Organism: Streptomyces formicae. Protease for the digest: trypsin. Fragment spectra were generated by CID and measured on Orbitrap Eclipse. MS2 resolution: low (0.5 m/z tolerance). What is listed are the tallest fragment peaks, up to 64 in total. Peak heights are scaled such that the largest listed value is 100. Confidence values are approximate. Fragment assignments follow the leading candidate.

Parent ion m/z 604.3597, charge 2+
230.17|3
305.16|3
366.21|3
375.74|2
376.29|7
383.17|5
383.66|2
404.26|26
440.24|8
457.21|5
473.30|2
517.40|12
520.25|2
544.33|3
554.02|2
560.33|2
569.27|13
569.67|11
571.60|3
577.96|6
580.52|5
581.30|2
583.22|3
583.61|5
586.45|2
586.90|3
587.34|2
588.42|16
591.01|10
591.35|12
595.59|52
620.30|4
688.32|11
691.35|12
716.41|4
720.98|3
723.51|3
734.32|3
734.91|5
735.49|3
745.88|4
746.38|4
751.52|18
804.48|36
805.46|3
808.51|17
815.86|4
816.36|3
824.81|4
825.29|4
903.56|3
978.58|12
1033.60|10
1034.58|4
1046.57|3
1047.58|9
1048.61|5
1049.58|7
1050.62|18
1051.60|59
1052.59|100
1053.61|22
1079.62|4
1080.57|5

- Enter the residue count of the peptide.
  Peptide length = 8 residues.

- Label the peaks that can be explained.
  457.21 y4, 620.30 y5, 691.35 y6, 804.48 y7, 404.26 b1, 517.40 b2, 588.42 b3, 751.52 b4, 808.51 b5, 1033.60 b7, 383.17 y3-NH3, 440.24 y4-NH3, 376.29 a1, 560.33 a3, 723.51 a4, 595.59 prec-H2O++, 805.46 y7 isotope, 1034.58 b7 isotope

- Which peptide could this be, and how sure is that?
  [TMTpro]-VIAYGPQR
Confidence in the match: almost certain
Other possibilities: none

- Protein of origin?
  Tellurium resistance protein TerD (KY5_1814, A0A291Q5E9), residues 275 to 282 (other genes whose proteins hold it: 1).

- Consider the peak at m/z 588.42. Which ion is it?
  m/z 588.42 is identified as b3, representing the first 3 residues (VIA), charge 1+.

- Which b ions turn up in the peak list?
  b1, b2, b3, b4, b5 and b7.